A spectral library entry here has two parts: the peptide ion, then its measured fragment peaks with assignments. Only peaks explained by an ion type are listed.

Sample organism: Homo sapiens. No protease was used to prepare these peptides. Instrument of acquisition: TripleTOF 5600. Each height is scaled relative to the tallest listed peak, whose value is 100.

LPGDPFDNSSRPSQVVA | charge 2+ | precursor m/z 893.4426
383.189	23	b4+
799.388	12	b15++
930.506	15	y9+
1044.539	21	y10+
1159.567	20	y11+
1306.638	12	y12+
1385.675	20	y13-H2O+
1403.685	73	y13+
1672.772	26	y16+
1696.853	19	b16+
1785.867	100	parent+
Estimated probability: 0.99

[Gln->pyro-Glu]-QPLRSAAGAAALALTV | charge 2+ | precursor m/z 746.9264
219.130	12	y2+
545.800	10	b12++
707.384	11	b7+
764.392	13	b8+
835.439	36	b9+
878.489	15	a10+
906.467	45	b10+
949.526	21	a11+
977.532	100	b11+
1090.610	22	b12+
1161.649	89	b13+
1274.723	31	b14+
1357.771	12	b15-H2O+
Estimated probability: 0.99